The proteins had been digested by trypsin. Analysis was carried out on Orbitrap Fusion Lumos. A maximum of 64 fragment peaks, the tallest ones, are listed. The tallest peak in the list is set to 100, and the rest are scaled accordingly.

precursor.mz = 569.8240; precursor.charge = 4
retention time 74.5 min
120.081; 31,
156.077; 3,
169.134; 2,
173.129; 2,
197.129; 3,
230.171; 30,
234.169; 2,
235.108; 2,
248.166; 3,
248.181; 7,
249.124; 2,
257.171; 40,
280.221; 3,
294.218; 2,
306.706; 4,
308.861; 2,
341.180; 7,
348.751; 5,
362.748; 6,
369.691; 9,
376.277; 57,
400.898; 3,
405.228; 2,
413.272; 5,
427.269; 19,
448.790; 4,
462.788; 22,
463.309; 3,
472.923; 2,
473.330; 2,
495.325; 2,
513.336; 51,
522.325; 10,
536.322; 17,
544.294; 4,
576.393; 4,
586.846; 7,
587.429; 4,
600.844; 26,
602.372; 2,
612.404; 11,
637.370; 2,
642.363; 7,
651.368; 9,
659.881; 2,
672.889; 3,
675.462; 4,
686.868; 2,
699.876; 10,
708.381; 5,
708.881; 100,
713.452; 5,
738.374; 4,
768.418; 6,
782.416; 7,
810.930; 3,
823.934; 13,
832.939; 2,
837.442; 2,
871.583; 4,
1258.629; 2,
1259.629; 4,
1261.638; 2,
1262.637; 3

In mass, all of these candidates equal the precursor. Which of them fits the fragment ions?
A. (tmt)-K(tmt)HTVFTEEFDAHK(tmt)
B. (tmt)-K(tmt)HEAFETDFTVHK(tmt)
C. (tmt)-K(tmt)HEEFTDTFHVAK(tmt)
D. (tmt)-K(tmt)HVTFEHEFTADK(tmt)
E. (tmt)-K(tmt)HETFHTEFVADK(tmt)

Option: B; peptide: (tmt)-K(tmt)HEAFETDFTVHK(tmt).

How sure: 0.99
Fragment annotation:
y1: 376.277
y2: 513.336
y2++: 257.171
y3: 612.404
y3++: 306.706
y4: 713.452
b1: 587.429
b1++: 294.218
b2++: 362.748
b3++: 427.269
b4++: 462.788
b4+++: 308.861
b5++: 536.322
b6++: 600.844
b6+++: 400.898
b7++: 651.368
b8++: 708.881
b8+++: 472.923
b9++: 782.416
b10++: 832.939
y2-H2O: 495.325
b7-H2O++: 642.363
b8-H2O++: 699.876
b10-H2O++: 823.934
internal FT: 249.124
F immonium: 120.081
cleaved tag: 230.171